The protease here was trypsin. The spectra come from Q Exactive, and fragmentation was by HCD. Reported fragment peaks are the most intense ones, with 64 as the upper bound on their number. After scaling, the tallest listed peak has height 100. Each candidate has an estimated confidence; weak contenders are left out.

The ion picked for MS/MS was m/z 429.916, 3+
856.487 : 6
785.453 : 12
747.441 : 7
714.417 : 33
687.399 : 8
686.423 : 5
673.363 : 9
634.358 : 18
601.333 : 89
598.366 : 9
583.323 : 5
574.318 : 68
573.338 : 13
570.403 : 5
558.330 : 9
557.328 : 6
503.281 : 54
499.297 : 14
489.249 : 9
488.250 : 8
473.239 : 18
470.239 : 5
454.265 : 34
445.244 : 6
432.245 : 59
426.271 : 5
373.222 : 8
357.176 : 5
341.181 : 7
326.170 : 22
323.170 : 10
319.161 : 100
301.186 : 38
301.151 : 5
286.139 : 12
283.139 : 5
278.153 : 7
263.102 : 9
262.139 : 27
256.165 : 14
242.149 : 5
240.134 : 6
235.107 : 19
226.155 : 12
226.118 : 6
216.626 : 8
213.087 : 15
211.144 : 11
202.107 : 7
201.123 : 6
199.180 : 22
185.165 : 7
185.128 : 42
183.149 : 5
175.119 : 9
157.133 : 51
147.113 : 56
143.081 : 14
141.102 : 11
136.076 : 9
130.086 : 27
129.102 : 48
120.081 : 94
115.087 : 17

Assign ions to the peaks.
147.113 = y1; 262.139 = y2; 319.161 = y3; 432.245 = y4; 216.626 = y4++; 503.281 = y5; 574.318 = y6; 687.399 = y7; 226.155 = b2; 341.181 = b3; 454.265 = b4; 601.333 = b5; 714.417 = b6; 785.453 = b7; 856.487 = b8; 129.102 = y1-H2O; 130.086 = y1-NH3; 301.151 = y3-H2O; 323.170 = b3-H2O; 583.323 = b5-H2O; 426.271 = a4; 573.338 = a5; 686.423 = a6; 115.087 = int(AA-CO); 143.081 = int(AA); 157.133 = int(IA-CO); 185.128 = int(IA); 213.087 = int(PD); 242.149 = int(AIG); 256.165 = int(IAA); 286.139 = int(IGD); 326.170 = int(PDI); 357.176 = int(AIGD); 473.239 = int(PDIF); 120.081 = imm. F

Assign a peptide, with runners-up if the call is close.
KPDIFIAAIGDK
Estimated confidence: very high
Alternatives: none found